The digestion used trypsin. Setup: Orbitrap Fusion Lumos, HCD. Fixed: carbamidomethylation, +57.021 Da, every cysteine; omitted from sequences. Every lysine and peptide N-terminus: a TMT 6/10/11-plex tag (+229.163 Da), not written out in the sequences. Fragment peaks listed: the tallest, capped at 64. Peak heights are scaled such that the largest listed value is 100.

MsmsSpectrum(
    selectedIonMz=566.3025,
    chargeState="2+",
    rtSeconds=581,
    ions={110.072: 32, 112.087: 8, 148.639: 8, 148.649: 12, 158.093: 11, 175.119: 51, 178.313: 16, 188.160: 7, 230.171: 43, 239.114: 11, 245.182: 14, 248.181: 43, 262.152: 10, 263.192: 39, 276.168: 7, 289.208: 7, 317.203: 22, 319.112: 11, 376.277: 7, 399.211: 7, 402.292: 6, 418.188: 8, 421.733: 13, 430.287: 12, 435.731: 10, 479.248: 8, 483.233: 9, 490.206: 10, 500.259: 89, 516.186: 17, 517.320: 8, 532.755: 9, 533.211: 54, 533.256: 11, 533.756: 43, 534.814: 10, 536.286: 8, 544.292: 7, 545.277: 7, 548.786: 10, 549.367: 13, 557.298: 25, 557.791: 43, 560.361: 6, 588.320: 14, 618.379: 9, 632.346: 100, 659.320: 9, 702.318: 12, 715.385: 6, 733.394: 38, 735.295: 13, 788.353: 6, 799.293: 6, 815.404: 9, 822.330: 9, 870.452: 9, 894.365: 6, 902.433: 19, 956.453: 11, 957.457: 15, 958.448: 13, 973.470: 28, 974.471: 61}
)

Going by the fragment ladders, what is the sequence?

The uncharged mass of the precursor at m/z 566.3025 (2+) is 1130.590 Da.

y ions: C-terminus first, starting mass water plus a proton (19.018):
y1 175.119: +156.101 = R
y2 262.152: +87.033 = S
y3 399.211: +137.059 = H
y4 500.259: +101.048 = T
y6 702.318: +202.059 = a gap, perhaps A + M, or D + S
y7 815.404: +113.086 = L/I
The whole peptide (MH+) lies 316.19 above the last y ion, matching S with the terminal +229.16

The b series goes from the N-terminus, and its starting value is a proton (1.007):
b1 317.203: +316.196 = S with the terminal +229.16
b2 430.287: +113.084 = L/I
b3 517.320: +87.033 = S
b4 632.346: +115.026 = D
b5 733.394: +101.048 = T
b6 870.452: +137.058 = H
Beyond the last b ion, up to the whole peptide (MH+, less water): 243.14 = a gap, perhaps R + S

SISDTHSR matches; calculated mass 1130.588 Da. The steps do not tell L from I, so the letters chosen there are not shown by the ladders.

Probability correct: 99%
Peak assignments: 175.119 y1; 262.152 y2; 399.211 y3; 500.259 y4; 702.318 y6; 815.404 y7; 317.203 b1; 430.287 b2; 517.320 b3; 632.346 b4; 733.394 b5; 870.452 b6; 435.731 b6 2+; 479.248 b7 2+; 158.093 y1-NH3; 483.233 y4-NH3; 715.385 b5-H2O; 289.208 a1; 402.292 a2; 557.298 parent-H2O 2+; 557.791 parent-NH3 2+; 239.114 int. TH; 110.072 immonium H; 112.087 immonium R-NH3; 230.171 whole tag